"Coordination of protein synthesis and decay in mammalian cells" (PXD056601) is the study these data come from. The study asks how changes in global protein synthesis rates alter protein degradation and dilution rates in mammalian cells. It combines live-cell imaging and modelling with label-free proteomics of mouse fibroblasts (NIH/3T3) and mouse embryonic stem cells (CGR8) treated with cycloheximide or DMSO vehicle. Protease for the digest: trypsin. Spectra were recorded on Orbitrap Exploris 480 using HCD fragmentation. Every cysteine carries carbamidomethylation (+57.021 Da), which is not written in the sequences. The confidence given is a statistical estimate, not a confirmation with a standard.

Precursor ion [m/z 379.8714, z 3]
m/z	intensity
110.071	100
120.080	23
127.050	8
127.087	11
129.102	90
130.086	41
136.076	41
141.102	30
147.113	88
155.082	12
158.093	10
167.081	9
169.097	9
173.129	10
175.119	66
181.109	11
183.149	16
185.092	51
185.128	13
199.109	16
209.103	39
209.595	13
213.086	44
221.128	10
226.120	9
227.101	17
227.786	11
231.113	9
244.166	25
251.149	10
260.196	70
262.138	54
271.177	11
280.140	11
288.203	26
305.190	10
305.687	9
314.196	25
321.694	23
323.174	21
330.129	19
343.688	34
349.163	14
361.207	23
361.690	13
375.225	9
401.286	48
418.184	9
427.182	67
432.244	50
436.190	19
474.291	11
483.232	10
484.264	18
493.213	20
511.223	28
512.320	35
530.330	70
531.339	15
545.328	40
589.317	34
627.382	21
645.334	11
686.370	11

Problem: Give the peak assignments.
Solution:
110.071 → imm. H
158.093 → y1-NH3
175.119 → y1
181.109 → a2
209.103 → b2
271.177 → y2-NH3
280.140 → b3
288.203 → y2
305.190 → y5-H2O^2
314.196 → y5^2
349.163 → b4-H2O
401.286 → y3
436.190 → b5-H2O
483.232 → a6
493.213 → b6-H2O
511.223 → b6
512.320 → y4-H2O
530.330 → y4
627.382 → y5

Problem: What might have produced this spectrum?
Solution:
1. HAASSGPELLR (prob. 0.99)

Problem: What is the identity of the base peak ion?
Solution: The identity of the m/z 110.071 peak is imm. H: the immonium ion of histidine.

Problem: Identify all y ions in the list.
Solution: y1, y2, y3, y4 and y5.

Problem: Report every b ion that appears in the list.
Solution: b2, b3 and b6.

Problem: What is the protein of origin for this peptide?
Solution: Disintegrin and metalloproteinase domain-containing protein 10 (Adam10, O35598), residues 201 to 211.